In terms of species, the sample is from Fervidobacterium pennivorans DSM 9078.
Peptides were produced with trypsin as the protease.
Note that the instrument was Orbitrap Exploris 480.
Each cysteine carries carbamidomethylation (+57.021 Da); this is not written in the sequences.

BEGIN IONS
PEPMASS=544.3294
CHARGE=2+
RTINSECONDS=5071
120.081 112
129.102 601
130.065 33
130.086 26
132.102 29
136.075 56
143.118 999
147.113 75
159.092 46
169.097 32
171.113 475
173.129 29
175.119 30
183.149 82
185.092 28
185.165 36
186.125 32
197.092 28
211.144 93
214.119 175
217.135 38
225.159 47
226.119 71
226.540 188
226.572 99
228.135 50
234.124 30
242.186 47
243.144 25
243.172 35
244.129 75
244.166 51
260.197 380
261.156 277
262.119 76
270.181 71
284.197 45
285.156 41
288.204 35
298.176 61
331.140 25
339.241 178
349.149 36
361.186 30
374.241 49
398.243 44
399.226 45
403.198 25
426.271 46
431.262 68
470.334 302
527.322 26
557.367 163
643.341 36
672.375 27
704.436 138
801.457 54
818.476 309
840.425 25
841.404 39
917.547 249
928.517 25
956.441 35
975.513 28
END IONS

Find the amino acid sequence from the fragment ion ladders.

With a charge of 2+, the precursor at m/z 544.3294 amounts to 1086.644 Da as a neutral molecule.

y ladder, read from the C-terminal end, beginning with water plus a proton (19.018):
y1 132.102: +113.084 = L/I
y2 260.197: +128.095 = K
y4 470.334: +210.137 = maybe L/I + P; order not shown
y5 557.367: +87.033 = S
y6 704.436: +147.069 = F
y7 818.476: +114.040 = N
y8 917.547: +99.071 = V
Last y -> MH+ (whole peptide): 170.10 = maybe A + V, or G + L/I; order not shown

b ions: N-terminus first, starting mass one proton (1.007):
b2 171.113: +170.106 = maybe A + V, or G + L/I; order not shown
b3 270.181: +99.068 = V

Putting the steps together: [170.106 Da]VNFS[210.137 Da]KL. This is not a full sequence. Leu and Ile weigh the same, so both are written L.

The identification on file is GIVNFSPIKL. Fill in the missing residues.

The gap of 170.106 is GI, calculated 170.106.
The gap of 210.137 is PI, calculated 210.137.
Total: 1086.644 Da calculated, 1086.644 Da from the precursor.

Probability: 99%
Ions assigned:
ion	m/z
y1	132.102
y2	260.197
y4	470.334
y5	557.367
y6	704.436
y7	818.476
y8	917.547
b2	171.113
b3	270.181
y2-17	243.172
y7-17	801.457
a2	143.118
a3	242.186
int. PI-28	183.149
int. SP	185.092
int. VN-28	186.125
int. PI	211.144
int. VN	214.119
int. NF-28	234.124
int. NF	262.119
int. SPI	298.176
int. NFS-18	331.140
int. PIK	339.241
int. NFS	349.149
int. VNF	361.186
int. SPIK	426.271
Imm-F	120.081